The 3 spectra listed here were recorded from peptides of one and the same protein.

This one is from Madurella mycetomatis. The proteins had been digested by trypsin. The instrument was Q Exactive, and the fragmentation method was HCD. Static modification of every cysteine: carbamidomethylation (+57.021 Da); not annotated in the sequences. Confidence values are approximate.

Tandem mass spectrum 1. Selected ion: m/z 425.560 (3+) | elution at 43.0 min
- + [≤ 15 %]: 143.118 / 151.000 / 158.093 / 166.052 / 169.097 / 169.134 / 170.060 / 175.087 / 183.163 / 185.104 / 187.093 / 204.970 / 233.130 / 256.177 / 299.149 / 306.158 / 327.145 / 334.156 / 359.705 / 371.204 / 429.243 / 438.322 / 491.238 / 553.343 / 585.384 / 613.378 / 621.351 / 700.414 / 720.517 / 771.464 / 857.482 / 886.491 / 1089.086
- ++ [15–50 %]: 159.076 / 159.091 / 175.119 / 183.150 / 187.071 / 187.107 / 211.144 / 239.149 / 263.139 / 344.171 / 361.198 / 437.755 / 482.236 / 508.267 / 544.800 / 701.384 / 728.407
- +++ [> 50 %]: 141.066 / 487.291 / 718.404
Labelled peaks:
158.093: y1-17
159.076: a2
159.091: imm(W)
175.119: y1
183.150: internal-PI-28
187.071: b2
211.144: internal-PI
256.177: internal-VR
306.158: internal-FW-28
334.156: internal-FW
344.171: y2-17
359.705: y5^2
361.198: y2
371.204: internal-DVR
429.243: y6-17^2
437.755: y6^2
487.291: y7^2
491.238: y3-17
508.267: y3
544.800: y8^2
621.351: y4
718.404: y5
857.482: y6-17
Ranked matches: {"GEDVRPIFWR": "99%"}

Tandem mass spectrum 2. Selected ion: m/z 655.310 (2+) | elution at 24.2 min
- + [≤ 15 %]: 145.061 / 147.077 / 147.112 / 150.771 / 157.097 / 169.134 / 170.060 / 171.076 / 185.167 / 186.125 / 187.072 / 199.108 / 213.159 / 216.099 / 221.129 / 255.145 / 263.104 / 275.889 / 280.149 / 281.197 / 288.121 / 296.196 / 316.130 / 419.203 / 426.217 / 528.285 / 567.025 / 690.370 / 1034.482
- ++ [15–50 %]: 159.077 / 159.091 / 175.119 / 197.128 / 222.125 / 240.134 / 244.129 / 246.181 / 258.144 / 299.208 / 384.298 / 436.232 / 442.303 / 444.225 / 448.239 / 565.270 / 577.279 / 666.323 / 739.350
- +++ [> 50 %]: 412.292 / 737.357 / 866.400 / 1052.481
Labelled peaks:
159.077: internal-EG-28
159.091: imm(W)
175.119: y1
187.072: internal-EG
240.134: b2-18
258.144: b2
288.121: internal-TEG
316.130: internal-WE
419.203: y4-17
426.217: b3-18
436.232: y4
444.225: b3
565.270: y5
666.323: y6
737.357: y7
866.400: y8
1034.482: y9-18
1052.481: y9
Ranked matches: {"EKWEATEGGFR": "99%"}

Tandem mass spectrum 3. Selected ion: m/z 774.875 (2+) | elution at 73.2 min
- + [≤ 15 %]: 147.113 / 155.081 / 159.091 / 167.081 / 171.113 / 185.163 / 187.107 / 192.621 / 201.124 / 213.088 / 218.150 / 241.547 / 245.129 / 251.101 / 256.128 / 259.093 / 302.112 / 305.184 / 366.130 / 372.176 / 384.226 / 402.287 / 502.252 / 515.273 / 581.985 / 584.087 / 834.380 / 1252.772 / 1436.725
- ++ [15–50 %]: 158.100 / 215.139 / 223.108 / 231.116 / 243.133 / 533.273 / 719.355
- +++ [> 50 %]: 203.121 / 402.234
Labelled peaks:
147.113: y1
159.091: imm(W)
201.124: y2-17
203.121: a2
215.139: internal-LE-28
218.150: y2
231.116: b2
243.133: internal-LE
256.128: internal-PSA
259.093: internal-EE
302.112: internal-DW
305.184: y3
372.176: internal-LEE
384.226: y4-18
402.234: y4
533.273: y5
719.355: y6
834.380: y7
Ranked matches: {"MVLEELDWMPSAK": "99%"}

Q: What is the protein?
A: Methylenetetrahydrofolate reductase 1 (MMYC01_204394, A0A175W7M4).

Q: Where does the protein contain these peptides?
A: EKWEATEGGFR (119-129), MVLEELDWMPSAK (286-298), GEDVRPIFWR (317-326).

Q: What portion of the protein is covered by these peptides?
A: The peptides include 34 of the 611 residues of the protein (6%).